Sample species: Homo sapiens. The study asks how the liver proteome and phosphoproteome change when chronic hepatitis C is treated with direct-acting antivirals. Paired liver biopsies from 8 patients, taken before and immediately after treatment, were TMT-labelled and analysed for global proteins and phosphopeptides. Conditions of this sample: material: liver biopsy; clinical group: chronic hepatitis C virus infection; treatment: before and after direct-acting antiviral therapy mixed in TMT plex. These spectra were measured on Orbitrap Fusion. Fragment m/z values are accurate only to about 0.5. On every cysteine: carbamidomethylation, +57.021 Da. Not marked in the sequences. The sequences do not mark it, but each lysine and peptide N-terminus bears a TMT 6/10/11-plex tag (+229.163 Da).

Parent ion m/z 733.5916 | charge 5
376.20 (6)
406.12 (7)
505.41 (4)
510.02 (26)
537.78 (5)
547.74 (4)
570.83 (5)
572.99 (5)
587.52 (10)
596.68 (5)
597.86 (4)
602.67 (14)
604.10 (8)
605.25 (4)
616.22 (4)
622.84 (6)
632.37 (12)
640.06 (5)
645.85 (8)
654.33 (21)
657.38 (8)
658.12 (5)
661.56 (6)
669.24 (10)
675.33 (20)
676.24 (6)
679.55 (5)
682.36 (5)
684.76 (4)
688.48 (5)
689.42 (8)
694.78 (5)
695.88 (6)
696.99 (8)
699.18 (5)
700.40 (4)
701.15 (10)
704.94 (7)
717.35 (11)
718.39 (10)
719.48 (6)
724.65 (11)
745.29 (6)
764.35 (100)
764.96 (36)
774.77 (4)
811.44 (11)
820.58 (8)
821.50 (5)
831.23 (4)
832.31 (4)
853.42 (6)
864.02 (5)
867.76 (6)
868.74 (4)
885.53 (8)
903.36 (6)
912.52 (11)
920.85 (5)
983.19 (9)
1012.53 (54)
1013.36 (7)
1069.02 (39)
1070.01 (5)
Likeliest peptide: FHDTSS[Phospho]PLLISGTSAAELPWAVKPEDK - 0.75 / FHDTS[Phospho]SPLLISGTSAAELPWAVKPEDK - 0.15 / FHDT[Phospho]SSPLLISGTSAAELPWAVKPEDK - 0.05
Protein match: Epidermal growth factor receptor substrate 15 (EPS15, P42566)
Taxon: Homo sapiens
Measured neutral mass: 3662.922 Da
Peak annotations (best match): y1 (376.20), y6++ (587.52), b9++ (654.33), y4 (717.35), y9++ (764.35), b15++ (912.52), b17++ (1012.53), b18++ (1069.02)